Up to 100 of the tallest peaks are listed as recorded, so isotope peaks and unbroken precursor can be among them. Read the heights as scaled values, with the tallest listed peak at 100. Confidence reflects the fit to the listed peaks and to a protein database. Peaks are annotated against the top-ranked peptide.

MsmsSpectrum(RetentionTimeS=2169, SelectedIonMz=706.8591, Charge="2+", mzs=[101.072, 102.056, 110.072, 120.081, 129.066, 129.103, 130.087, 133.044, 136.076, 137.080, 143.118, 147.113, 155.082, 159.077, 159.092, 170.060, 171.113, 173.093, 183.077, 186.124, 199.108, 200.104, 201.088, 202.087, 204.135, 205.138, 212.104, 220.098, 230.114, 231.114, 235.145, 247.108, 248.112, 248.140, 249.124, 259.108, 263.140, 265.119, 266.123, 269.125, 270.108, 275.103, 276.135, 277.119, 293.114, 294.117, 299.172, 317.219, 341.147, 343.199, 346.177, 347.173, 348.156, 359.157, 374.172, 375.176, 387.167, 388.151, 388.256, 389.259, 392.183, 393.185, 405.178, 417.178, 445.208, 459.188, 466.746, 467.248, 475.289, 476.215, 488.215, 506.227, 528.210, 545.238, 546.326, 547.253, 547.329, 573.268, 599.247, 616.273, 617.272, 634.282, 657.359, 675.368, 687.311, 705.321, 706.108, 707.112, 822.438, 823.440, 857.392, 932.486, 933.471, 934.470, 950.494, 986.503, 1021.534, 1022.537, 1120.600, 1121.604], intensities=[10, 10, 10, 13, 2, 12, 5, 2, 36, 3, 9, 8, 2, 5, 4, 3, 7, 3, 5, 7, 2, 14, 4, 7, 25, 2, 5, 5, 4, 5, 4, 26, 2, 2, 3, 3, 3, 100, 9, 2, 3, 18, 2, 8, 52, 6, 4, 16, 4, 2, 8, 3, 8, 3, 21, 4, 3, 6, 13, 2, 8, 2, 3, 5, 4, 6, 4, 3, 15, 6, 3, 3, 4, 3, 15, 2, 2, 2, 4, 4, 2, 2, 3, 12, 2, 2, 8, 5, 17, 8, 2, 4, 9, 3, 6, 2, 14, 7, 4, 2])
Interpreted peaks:
147.113 y1 +K
204.135 y2 +G
317.219 y3 +L
388.256 y4 +A
475.289 y5 +S
546.326 y6 +A
675.368 y7 +E
822.438 y8 +F
950.494 y9 +Q
1021.534 y10 +A
1120.600 y11 +V
293.114 b2 +EY
392.183 b3 +V
129.103 y1-H2O
130.087 y1-NH3
186.124 y2-H2O
657.359 y7-H2O
932.486 y9-H2O
933.471 y9-NH3
466.746 y9-H2O^2+
275.103 b2-H2O
374.172 b3-H2O
445.208 b4-H2O
573.268 b5-H2O
102.056 a1
265.119 a2
143.118 internal-VA-CO
159.077 internal-AS
171.113 internal-VA
173.093 internal-EA-CO
183.077 internal-EA-H2O
200.104 internal-AQ
201.088 internal-EA
212.104 internal-ASA-H2O
230.114 internal-ASA
235.145 internal-YV-CO
248.140 internal-QF-CO
249.124 internal-FE-CO
259.108 internal-FE-H2O
263.140 internal-YV
276.135 internal-QF
277.119 internal-FE
299.172 internal-VAQ
343.199 internal-ASAL
347.173 internal-AQF
348.156 internal-FEA
359.157 internal-EASA
387.167 internal-QFE-H2O
405.178 internal-QFE
476.215 internal-AQFE
101.072 imm(Q)
120.081 imm(F)
136.076 imm(Y)
137.080 imm(Y) M+1
205.138 y2 M+1
266.123 a2 M+1
294.117 b2 M+1
375.176 b3-H2O M+1
389.259 y4 M+1
393.185 b3 M+1
467.248 y9-H2O^2+ M+1
547.329 y6 M+1
823.440 y8 M+1
934.470 y9-NH3 M+1
1022.537 y10 M+1
1121.604 y11 M+1
Suggested sequence: EYVAQFEASALGK - 99%
Modified residues: none
Molecular formula: C64H97N15O21
Calculated mass: 1411.6983 Da
Precursor mass error: +3.8 ppm
Explained intensity: 80%
Species: Equus caballus
Residues whose order the peaks leave open: E1-Y2

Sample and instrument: The sample derives from Equus caballus. Experimental condition: material: synovial fluid; extract: native (no depletion). Digestion protease: trypsin. Measurements were performed with Q Exactive as the instrument.